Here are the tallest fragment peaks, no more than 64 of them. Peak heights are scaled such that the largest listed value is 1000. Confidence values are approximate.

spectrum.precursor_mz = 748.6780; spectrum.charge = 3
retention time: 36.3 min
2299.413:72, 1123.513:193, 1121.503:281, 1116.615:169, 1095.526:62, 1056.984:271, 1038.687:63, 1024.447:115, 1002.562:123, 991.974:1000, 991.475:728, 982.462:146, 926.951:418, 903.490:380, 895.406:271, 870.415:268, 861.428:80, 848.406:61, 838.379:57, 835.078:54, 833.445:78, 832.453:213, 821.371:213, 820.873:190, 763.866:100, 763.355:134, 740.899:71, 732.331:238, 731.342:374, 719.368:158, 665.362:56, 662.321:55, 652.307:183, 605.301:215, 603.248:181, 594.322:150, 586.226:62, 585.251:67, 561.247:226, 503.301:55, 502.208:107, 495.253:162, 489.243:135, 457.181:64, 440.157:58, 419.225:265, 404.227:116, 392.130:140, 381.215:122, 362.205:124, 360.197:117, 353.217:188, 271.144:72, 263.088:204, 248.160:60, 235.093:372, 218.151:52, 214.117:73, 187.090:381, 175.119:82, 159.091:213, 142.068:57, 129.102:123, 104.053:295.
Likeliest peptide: MMELVDRFTPEGWYEGQR - 0.99
PTMs: none; Calculated monoisotopic mass: 2243.0140 Da; Mass error: -0.8 ppm; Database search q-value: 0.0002; From protein: Radical SAM protein (CPZ25_007515, A0A4P9C6Y1); Protein positions: 34-51; Precursor neutral mass: 2243.012 Da; Order not fixed by the main ion series: R7-T9, G16-Q17
Ions assigned:
ion	m/z
y1	175.12
y3	360.20
y4	489.24
y5	652.31
y6	838.38
y7	895.41
y8	1024.45
y9	1121.50
y9++	561.25
y12++	763.36
y13++	820.87
y14++	870.42
y15++	926.95
y16++	991.48
y17++	1056.98
b2	263.09
b3	392.13
b9	1123.51
y6-NH3	821.37
y16-H2O++	982.46
a2	235.09
a9	1095.53
immonium M	104.05
immonium W	159.09
y16++ isotope	991.97

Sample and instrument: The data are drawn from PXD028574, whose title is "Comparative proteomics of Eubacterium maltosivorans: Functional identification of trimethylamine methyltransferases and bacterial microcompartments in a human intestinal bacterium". Organism: Eubacterium maltosivorans. The sample: material: cells; medium: basal medium with 2.5 g/L peptone and 2.5 g/L yeast extract; time: late exponential phase. The digestion used trypsin. MS2 spectra: HCD, acquired on Orbitrap Exploris 480.